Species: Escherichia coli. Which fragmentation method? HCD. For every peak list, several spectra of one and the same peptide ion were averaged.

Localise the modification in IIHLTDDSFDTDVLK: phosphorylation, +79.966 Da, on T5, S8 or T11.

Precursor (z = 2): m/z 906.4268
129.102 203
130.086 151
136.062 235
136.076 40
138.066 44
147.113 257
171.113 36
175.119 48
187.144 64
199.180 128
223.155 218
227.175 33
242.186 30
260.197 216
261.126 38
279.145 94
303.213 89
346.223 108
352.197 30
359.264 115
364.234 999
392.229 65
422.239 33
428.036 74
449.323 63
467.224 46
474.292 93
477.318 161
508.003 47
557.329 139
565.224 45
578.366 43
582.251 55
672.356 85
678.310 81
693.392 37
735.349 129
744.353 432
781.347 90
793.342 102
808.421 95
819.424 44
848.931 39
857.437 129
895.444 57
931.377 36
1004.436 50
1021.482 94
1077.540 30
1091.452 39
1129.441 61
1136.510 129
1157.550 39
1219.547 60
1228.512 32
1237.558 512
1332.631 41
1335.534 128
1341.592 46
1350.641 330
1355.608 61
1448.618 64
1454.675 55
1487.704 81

Judged by b8+ at 895.444 and b10+ at 1157.550, the fit is to T11 and not to S8. Placement on T11 fits b7+ at 808.421, b8+ at 895.444 and y8+ at 1004.436; placement on T5 does not. Site: T11. Peptide: IIHLTDDSFDT[+79.9663]DVLK.

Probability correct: 99%
Peak assignments:
129.10  y1-H2O+
130.09  y1-NH3+
147.11  y1+
199.18  a2+
227.18  b2+
242.19  y2-H2O+
260.20  y2+
346.22  b3-H2O+
352.20  int(HLT)
359.26  y3+
364.23  b3+
449.32  a4+
467.22  int(HLTD)
474.29  y4+
477.32  b4+
557.33  y5-H3PO4+
578.37  b5+
672.36  y6-H3PO4+
678.31  b12-H3PO4++
693.39  b6+
744.35  y13-H3PO4++
793.34  y13++
808.42  b7+
819.42  y7-H3PO4+
857.44  parent-H3PO4++
895.44  b8+
1004.44  y8+
1021.48  y9-H3PO4+
1136.51  y10-H3PO4+
1157.55  b10+
1237.56  y11-H3PO4+
1335.53  y11+
1350.64  y12-H3PO4+
1355.61  b12-H3PO4+
1448.62  y12+
1454.68  b13-H3PO4+
1487.70  y13-H3PO4+